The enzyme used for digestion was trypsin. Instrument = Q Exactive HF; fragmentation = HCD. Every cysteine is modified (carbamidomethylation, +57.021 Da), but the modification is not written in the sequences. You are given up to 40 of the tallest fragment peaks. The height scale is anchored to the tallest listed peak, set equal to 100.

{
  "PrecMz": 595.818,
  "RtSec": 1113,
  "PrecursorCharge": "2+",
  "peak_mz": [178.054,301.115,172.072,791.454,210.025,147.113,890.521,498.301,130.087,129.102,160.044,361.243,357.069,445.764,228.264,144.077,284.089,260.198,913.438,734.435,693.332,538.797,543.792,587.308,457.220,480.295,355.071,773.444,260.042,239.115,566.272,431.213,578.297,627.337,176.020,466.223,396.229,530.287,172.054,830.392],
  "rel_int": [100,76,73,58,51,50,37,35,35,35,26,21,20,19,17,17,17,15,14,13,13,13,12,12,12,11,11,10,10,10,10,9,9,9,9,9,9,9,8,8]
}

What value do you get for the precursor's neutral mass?
1189.621 Da, where the mass equals 2 times (m/z − 1.00728).

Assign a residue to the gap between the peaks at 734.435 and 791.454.
The distance between the peaks is 57.019, which fits the residue mass of glycine (G), 57.021.

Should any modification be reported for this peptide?
None to report.

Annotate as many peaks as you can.
147.11 y1 | 260.20 y2 | 361.24 y3 | 498.30 y4 | 734.44 y6 | 791.45 y7 | 396.23 y7^2 | 890.52 y8 | 445.76 y8^2 | 538.80 y10^2 | 172.07 b2 | 301.12 b3 | 693.33 b7 | 830.39 b8 | 466.22 b9^2 | 129.10 y1-18 | 130.09 y1-17 | 480.30 y4-18 | 773.44 y7-18 | 530.29 y10-17^2 | 284.09 b3-17 | 913.44 b9-18 | 457.22 b9-18^2 | 144.08 a2 | 587.31 precursor-17^2 | 239.12 int. HT | 431.21 int. GHVH

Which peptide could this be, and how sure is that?
NGEVGHVHTIK (99%)

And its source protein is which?
Uncharacterized protein LOC112458537 (LOC112459221, A0A6J1QBD7, Temnothorax curvispinosus), residues 185 to 195; the same sequence is also encoded elsewhere (other genes: 2).

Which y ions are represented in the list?
y1, y2, y3, y4, y6, y7, y8 and y10.